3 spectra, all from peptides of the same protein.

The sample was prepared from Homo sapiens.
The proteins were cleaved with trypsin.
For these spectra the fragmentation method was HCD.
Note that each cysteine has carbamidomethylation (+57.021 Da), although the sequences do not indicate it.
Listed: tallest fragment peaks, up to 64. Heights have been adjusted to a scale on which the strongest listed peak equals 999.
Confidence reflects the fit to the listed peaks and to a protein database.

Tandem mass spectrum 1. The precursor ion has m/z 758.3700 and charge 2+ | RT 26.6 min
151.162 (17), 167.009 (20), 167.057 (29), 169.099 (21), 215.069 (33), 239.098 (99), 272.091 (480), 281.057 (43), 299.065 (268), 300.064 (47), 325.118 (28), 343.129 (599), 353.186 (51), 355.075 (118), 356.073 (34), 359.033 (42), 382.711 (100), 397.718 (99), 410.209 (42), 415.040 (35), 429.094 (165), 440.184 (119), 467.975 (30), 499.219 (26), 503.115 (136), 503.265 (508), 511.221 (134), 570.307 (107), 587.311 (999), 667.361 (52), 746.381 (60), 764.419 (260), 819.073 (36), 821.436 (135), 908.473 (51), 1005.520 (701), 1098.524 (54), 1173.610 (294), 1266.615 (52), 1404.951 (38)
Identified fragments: [(570.307, "y6"), (667.361, "y7 +P"), (764.419, "y8 +P"), (382.711, "y8++"), (821.436, "y9 +G"), (908.473, "y10 +S"), (1005.520, "y11 +P"), (503.265, "y11++"), (1173.610, "y13 +PA"), (587.311, "y13++"), (215.069, "b2 +(ac)-GD"), (272.091, "b3 +G"), (343.129, "b4 +A"), (440.184, "b5 +P"), (511.221, "b6 +A"), (325.118, "b4-H2O"), (169.099, "int(AP)"), (353.186, "int(PAPS)"), (410.209, "int(PAPSG)")]
Call: (ac)-GDGAPAPSGPPPPGSGR
Posterior probability: 99%
Alternative assignments: nothing close

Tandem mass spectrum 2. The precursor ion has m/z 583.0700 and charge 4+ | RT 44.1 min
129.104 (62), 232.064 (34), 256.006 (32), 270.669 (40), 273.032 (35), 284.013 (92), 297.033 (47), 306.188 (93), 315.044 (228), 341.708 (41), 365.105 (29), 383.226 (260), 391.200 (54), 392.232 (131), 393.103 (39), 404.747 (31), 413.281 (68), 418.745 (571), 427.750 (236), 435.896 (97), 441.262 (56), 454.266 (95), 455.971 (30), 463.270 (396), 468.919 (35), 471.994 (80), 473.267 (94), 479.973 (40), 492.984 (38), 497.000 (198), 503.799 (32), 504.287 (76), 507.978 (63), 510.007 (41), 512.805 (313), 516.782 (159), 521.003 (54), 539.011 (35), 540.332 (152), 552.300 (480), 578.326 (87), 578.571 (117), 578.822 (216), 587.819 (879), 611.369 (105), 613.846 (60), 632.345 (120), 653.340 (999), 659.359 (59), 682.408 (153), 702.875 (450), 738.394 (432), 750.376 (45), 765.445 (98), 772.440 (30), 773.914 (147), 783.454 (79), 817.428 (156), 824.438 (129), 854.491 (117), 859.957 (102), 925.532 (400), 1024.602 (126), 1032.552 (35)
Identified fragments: [(391.200, "y3 +SER"), (504.287, "y4 +L"), (632.345, "y6 +GA"), (817.428, "y8 +GQ"), (473.267, "y9++ +K"), (1032.552, "y10 +S"), (516.782, "y10++"), (552.300, "y11++ +A"), (587.819, "y12++ +A"), (653.340, "y13++ +M"), (435.896, "y13+++"), (702.875, "y14++ +V"), (468.919, "y14+++"), (738.394, "y15++ +A"), (773.914, "y16++ +A"), (824.438, "y17++ +T"), (859.957, "y18++ +A"), (441.262, "b4"), (540.332, "b5 +V"), (270.669, "b5++"), (611.369, "b6 +A"), (306.188, "b6++"), (682.408, "b7 +A"), (341.708, "b7++"), (783.454, "b8 +T"), (392.232, "b8++"), (854.491, "b9 +A"), (427.750, "b9++"), (925.532, "b10 +A"), (463.270, "b10++"), (1024.602, "b11 +V"), (512.805, "b11++"), (578.326, "b12++ +M"), (613.846, "b13++ +A"), (765.445, "b8-H2O"), (383.226, "b8-H2O++"), (418.745, "b9-H2O++"), (454.266, "b10-H2O++"), (503.799, "b11-H2O++"), (578.571, "parent-H2O++++"), (578.822, "parent-NH3++++")]
Call: RGLNVAATAAVMAASKGQGALSER
Posterior probability: 99%
Alternative assignments: nothing close

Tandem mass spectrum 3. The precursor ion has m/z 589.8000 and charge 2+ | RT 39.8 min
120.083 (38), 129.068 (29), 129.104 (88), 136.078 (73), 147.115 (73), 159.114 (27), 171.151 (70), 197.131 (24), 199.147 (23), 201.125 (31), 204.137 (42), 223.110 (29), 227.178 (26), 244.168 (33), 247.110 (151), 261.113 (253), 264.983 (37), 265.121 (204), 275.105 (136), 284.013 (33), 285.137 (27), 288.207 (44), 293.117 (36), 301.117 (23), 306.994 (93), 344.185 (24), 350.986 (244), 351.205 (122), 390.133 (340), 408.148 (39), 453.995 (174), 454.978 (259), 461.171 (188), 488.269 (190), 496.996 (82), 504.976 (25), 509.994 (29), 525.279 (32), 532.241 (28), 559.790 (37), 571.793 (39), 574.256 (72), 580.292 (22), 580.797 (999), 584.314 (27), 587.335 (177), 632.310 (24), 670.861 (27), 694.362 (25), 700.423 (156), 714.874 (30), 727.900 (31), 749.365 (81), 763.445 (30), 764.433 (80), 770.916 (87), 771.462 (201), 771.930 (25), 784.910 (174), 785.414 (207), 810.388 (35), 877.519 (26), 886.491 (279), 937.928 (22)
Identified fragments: [(147.115, "y1 +K"), (204.137, "y2 +G"), (351.205, "y3 +F"), (488.269, "y4 +H"), (587.335, "y5 +V"), (700.423, "y6 +L"), (771.462, "y7 +A"), (886.491, "y8 +D"), (525.279, "y9++ +Y"), (293.117, "b2 +(ac)-SY"), (408.148, "b3 +D"), (129.104, "y1-H2O"), (275.105, "b2-H2O"), (390.133, "b3-H2O"), (461.171, "b4-H2O"), (574.256, "b5-H2O"), (810.388, "b7-H2O"), (265.121, "a2"), (580.797, "parent-H2O++"), (285.137, "int(HF)"), (120.083, "imm. F"), (136.078, "imm. Y")]
Call: (ac)-SYDALVHFGK
Posterior probability: 99%
Alternative assignments: nothing close

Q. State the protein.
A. Receptor expression-enhancing protein 1 (REEP1, Q9H902).

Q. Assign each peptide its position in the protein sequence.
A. SYDALVHFGK (114-123), RGLNVAATAAVMAASKGQGALSER (124-147), GDGAPAPSGPPPPGSGR (161-177).

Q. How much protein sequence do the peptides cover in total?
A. They cover 51 of 201 residues (25%).